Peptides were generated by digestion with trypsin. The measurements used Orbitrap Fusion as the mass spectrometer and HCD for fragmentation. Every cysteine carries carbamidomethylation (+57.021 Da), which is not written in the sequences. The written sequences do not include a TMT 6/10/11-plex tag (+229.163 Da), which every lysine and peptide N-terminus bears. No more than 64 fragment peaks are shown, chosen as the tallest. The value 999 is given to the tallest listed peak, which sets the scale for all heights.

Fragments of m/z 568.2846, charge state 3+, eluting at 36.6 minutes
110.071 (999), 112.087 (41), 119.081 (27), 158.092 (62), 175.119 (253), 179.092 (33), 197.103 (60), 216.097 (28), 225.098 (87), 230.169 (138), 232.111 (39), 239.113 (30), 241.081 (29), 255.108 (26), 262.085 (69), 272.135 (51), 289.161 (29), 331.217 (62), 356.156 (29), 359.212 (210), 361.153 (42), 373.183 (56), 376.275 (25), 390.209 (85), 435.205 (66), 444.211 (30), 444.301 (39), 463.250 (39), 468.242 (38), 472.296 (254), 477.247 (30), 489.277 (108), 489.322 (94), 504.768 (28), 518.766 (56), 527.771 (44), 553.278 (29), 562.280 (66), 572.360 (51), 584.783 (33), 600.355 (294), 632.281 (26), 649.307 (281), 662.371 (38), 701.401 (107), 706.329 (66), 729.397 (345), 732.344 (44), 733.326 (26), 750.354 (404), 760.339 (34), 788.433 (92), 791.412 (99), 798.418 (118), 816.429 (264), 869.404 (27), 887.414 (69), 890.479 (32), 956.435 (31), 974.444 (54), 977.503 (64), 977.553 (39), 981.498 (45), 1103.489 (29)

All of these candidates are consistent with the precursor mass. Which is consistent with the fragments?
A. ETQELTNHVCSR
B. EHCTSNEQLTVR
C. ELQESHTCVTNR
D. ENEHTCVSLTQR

ELQESHTCVTNR, choice C.

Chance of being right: 99%
Annotated peaks:
Imm-H	110.071
Imm-R-NH3	112.087
y1-NH3	158.092
y1	175.119
int(SH-CO)	197.103
int(TN)	216.097
int(SH)	225.098
tag ion	230.169
int(HT)	239.113
int(TC)	262.085
y2-NH3	272.135
y2	289.161
a1	331.217
b1	359.212
int(TCV)	361.153
y3-NH3	373.183
y3	390.209
y7-H2O(2+)	435.205
y7(2+)	444.211
a2	444.301
b6-H2O(2+)	468.242
b2	472.296
b6(2+)	477.247
y4	489.277
b7-H2O(2+)	518.766
b7(2+)	527.771
precursor-H2O(3+)	562.280
a3	572.360
b3	600.355
y5-NH3	632.281
y5	649.307
a4	701.401
b4	729.397
y6-H2O	732.344
y6-NH3	733.326
y6	750.354
a5	788.433
b5-H2O	798.418
b5	816.429
y7-H2O	869.404
y7	887.414
y8-H2O	956.435
y8	974.444
y9	1103.489